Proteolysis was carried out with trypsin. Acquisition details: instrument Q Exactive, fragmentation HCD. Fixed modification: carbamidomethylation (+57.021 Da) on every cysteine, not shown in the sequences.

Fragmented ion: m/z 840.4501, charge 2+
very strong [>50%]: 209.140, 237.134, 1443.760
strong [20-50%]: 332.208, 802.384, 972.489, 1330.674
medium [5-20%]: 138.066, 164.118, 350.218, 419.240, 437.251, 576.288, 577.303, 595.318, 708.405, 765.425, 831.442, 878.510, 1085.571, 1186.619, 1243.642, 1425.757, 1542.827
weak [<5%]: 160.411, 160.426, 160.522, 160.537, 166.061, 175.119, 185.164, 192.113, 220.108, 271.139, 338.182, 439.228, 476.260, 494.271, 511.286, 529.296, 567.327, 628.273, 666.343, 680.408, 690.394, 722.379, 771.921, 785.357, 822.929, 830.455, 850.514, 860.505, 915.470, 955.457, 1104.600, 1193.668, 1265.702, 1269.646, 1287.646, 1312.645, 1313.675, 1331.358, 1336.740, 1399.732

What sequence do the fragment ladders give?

Converting the precursor at m/z 840.4501 (2+) to neutral mass gives 1678.886 Da.

y series, C-terminal residue first, counted from water plus a proton (19.018):
y1 175.119: +156.101 = R
y2 338.182: +163.063 = Y
y3 439.228: +101.046 = T
y4 576.288: +137.060 = H
y6 802.384: +226.096 = a gap, perhaps E + P
y7 915.470: +113.086 = L/I
y8 972.489: +57.019 = G
y9 1085.571: +113.082 = L/I
y10 1186.619: +101.048 = T
y11 1243.642: +57.023 = G
y12 1330.674: +87.032 = S
y13 1443.760: +113.086 = L/I
y14 1542.827: +99.067 = V
Gap from the last y ion to MH+: 137.07 = H

b ladder as read from the N-terminus, with a proton (1.007) as the base:
b2 237.134: +236.127 = a gap, perhaps H + V
b3 350.218: +113.084 = L/I
b4 437.251: +87.033 = S
b5 494.271: +57.020 = G
b6 595.318: +101.047 = T
b7 708.405: +113.087 = L/I
b8 765.425: +57.020 = G
b9 878.510: +113.085 = L/I
b11 1104.600: +226.090 = a gap, perhaps E + P

What the steps support is HVLSGTLGL{226.090}HTYR; they leave the rest open. L = Leu or Ile.

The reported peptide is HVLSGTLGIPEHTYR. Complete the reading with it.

- PE: calculated 226.095, observed 226.090
Calculated mass 1678.879 Da; observed 1678.886 Da.

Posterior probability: 99%
Explained peaks: 175.12 = y1 | 209.14 = a2 | 237.13 = b2 | 332.21 = b3-H2O | 338.18 = y2 | 350.22 = b3 | 419.24 = b4-H2O | 437.25 = b4 | 439.23 = y3 | 476.26 = b5-H2O | 494.27 = b5 | 567.33 = a6 | 576.29 = y4 | 577.30 = b6-H2O | 595.32 = b6 | 628.27 = PEHTY internal | 680.41 = a7 | 690.39 = b7-H2O | 708.41 = b7 | 722.38 = y13++ | 765.43 = b8 | 771.92 = y14++ | 785.36 = y6-NH3 | 802.38 = y6 | 831.44 = prec-H2O++ | 850.51 = a9 | 860.51 = b9-H2O | 878.51 = b9 | 915.47 = y7 | 955.46 = y8-NH3 | 972.49 = y8 | 1085.57 = y9 | 1104.60 = b11 | 1186.62 = y10 | 1243.64 = y11 | 1330.67 = y12 | 1425.76 = y13-H2O | 1443.76 = y13 | 1542.83 = y14